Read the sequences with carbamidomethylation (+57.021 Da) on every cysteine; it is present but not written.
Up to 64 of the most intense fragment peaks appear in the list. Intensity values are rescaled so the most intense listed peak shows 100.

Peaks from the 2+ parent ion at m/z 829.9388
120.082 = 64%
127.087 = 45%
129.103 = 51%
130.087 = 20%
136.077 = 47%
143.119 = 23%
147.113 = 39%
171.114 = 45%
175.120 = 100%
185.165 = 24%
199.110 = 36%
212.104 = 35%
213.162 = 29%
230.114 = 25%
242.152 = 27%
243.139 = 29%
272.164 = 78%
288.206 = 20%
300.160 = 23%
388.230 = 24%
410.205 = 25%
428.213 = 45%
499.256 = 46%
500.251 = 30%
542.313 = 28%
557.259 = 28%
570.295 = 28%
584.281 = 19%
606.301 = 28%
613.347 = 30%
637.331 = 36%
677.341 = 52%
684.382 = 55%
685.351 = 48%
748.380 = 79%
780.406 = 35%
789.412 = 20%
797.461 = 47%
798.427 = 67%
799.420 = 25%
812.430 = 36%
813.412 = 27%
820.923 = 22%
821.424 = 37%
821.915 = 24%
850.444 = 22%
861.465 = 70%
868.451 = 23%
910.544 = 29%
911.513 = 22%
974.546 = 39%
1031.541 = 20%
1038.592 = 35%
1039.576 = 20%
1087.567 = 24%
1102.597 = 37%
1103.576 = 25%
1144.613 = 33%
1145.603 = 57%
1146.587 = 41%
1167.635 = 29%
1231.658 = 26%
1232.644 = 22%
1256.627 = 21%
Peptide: TPTQEQLLAAAM[Oxidation]AAAR
Conf.: very strong
PTMs: oxidation on M12
Chemical formula: C69H119N21O24S
Intensity explained: 42%
Bonds covered: 11 of 15
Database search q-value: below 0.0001
Taxon: Homo sapiens
Precursor neutral mass: 1657.863 Da
Residues the ladder does not order: T1-P2, A11-M12
Fragment ions:
mz,ion
175.120,y1+
748.380,y8+
272.164,a3+
861.465,y9+
684.382,y8-CH4SO+
677.341,y7+
797.461,y9-CH4SO+
499.256,int. QEQL
171.114,a2+
428.213,b4+
974.546,y10+
821.424,p-NH3++
1102.597,y11+
199.110,b2+
613.347,y7-CH4SO+
557.259,b5+
606.301,y6+
1231.658,y12+
410.205,b4-H2O+
388.230,y4+
300.160,b3+
820.923,p-H2O++

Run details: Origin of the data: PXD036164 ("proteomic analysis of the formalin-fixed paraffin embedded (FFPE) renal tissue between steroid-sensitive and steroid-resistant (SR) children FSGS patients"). organism=Homo sapiens. Sample conditions: material: kidney biopsy, formalin-fixed paraffin-embedded; clinical group: focal segmental glomerulosclerosis (children). Digested with trypsin. The instrument was Q Exactive HF, and the fragmentation method was HCD.